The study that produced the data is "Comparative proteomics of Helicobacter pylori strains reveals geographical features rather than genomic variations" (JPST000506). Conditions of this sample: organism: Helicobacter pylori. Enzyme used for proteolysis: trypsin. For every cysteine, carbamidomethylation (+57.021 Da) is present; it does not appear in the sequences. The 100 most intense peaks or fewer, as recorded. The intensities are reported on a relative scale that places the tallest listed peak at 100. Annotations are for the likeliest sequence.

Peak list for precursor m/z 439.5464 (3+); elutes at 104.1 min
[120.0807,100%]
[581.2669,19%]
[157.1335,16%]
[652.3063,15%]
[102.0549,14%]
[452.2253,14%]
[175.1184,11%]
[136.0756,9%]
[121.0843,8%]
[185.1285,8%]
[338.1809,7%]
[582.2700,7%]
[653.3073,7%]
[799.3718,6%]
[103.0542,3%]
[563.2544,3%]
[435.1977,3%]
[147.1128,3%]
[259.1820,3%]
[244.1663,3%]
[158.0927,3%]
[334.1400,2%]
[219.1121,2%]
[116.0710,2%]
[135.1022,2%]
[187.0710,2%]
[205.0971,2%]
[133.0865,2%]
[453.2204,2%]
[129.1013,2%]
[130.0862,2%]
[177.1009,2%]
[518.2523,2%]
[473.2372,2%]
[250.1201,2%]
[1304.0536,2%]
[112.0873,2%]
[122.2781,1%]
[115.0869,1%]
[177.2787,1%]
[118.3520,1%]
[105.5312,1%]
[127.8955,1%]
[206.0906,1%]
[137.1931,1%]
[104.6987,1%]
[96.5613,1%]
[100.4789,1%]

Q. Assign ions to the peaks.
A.
mz,ion
175.1184,y1 +R
338.1809,y2 +Y
452.2253,y3 +N
581.2669,y4 +E
652.3063,y5 +A
799.3718,y6 +F
185.1285,b2 +AL
158.0927,y1-NH3
435.1977,y3-NH3
563.2544,y4-H2O
157.1335,a2
177.1009,int. GF-CO
187.0710,int. EG
205.0971,int. GF
219.1121,int. FA
334.1400,int. EGF
102.0549,E immonium
112.0873,R-NH3 immonium
120.0807,F immonium
136.0756,Y immonium
121.0843,F immonium 13C
582.2700,y4 13C
653.3073,y5 13C

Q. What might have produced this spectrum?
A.
1) ALEGFFAENYR - 0.99

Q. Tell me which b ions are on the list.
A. b2.

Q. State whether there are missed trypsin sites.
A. None present.

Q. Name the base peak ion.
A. It is F immonium at m/z 120.0807: the immonium ion of phenylalanine.